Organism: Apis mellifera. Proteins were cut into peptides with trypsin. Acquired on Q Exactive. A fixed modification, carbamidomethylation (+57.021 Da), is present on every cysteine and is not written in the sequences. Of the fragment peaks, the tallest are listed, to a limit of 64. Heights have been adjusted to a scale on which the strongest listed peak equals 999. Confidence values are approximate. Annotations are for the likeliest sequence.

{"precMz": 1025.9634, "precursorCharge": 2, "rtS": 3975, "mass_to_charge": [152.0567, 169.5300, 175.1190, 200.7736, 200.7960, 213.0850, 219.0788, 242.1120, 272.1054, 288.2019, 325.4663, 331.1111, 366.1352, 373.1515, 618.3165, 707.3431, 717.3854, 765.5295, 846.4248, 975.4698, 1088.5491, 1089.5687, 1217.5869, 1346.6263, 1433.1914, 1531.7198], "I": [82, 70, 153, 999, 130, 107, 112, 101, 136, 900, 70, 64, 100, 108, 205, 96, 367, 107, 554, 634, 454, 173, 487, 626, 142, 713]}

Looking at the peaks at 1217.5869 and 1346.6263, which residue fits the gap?
Difference 129.0394, in line with glutamate (E) (residue mass 129.0426).

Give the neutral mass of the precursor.
2049.912 Da [(m/z − 1.00728) × 2].

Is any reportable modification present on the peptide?
No modifications to list.

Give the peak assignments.
m/z 175.1190: y1 +R
m/z 288.2019: y2 +L
m/z 618.3165: y5 +QSD
m/z 717.3854: y6 +V
m/z 846.4248: y7 +E
m/z 975.4698: y8 +E
m/z 1088.5491: y9 +L
m/z 1217.5869: y10 +E
m/z 1346.6263: y11 +E
m/z 1531.7198: y13 +GQ
m/z 219.0788: b2 +MS
m/z 272.1054: b3-H2O
m/z 373.1515: b4-H2O

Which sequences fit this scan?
{"MSATEGQEELEEVQSDLR": "99%"}

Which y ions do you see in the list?
y1, y2, y5, y6, y7, y8, y9, y10, y11 and y13.

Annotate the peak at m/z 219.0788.
m/z 219.0788 represents b2, namely the first 2 residues (MS), charge 1+.

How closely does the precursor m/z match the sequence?
From the calculated m/z, 1025.9653, an error of -1.9 ppm follows.